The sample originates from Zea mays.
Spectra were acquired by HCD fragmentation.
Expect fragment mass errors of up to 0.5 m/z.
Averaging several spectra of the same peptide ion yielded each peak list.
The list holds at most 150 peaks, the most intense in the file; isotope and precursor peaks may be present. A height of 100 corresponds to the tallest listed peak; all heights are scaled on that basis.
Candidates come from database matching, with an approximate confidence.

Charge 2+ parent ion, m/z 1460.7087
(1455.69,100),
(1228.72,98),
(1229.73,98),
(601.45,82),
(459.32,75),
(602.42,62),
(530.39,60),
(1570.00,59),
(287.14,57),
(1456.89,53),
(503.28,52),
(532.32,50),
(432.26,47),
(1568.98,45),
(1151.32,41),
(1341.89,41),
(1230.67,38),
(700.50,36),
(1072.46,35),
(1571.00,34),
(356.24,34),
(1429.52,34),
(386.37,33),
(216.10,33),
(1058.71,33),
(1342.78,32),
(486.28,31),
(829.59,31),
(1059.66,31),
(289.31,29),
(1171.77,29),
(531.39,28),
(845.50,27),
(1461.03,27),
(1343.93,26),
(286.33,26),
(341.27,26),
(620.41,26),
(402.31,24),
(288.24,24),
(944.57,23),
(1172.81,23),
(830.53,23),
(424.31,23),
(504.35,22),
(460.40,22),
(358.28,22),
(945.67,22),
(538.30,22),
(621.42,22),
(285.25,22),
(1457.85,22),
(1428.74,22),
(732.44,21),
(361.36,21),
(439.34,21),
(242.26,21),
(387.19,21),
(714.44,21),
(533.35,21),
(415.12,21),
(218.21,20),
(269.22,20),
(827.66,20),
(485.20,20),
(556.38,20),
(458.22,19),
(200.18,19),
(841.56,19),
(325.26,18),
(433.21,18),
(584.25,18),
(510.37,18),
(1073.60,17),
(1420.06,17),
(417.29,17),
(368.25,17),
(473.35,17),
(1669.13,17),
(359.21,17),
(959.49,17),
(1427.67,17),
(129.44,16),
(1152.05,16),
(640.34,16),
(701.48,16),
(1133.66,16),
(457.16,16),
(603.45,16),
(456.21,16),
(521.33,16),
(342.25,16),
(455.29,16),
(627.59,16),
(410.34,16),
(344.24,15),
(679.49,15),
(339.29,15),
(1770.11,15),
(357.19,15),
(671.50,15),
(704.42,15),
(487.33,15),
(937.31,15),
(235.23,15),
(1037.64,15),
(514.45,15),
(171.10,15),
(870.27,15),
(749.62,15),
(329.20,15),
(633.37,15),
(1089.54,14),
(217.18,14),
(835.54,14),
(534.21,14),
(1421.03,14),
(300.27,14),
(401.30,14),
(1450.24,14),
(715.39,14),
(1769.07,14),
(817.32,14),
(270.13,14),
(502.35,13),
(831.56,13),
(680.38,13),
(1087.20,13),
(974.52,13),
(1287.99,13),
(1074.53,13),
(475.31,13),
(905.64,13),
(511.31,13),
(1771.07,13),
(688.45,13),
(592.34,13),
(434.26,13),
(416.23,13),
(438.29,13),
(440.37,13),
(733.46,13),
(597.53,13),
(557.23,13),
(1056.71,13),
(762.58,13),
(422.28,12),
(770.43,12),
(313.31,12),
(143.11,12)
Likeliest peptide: SGAAVSM(ox)PGMMDTVLN(deam)LGLNDEVAAGLAAK (confidence 55%); SGAAVSM(ox)PGMMDTVLNLGLN(deam)DEVAAGLAAK (confidence 40%)
Taxon: Zea mays
What each peak is (best match): y13 = 1228.72 | y7 = 601.45 | y5 = 459.32 | y6 = 530.39 | y16 = 1570.00 | b4 = 287.14 | y23(2+) or b12 = 1151.32 | y14 = 1341.89 | y8 = 700.50 | y16 M+1 = 1571.00 | b5 = 386.37 | b3 = 216.10 | y11 = 1058.71 | y14 M+1 = 1342.78 | y9 = 829.59 | y3 = 289.31 | y12 = 1171.77 | y6 M+1 = 531.39 | b7 = 620.41 | y4 = 402.31 | y10 = 944.57 | y12 M+1 = 1172.81 | y5 M+1 = 460.40 | a5 = 358.28 | y2 = 218.21 | b4-H2O = 269.22 | y2-H2O = 200.18 | b5-H2O = 368.25 | b6 = 473.35 | y17 = 1669.13 | y8 M+1 = 701.48 | b6-H2O = 455.29 | b10 = 905.64 | a7 = 592.34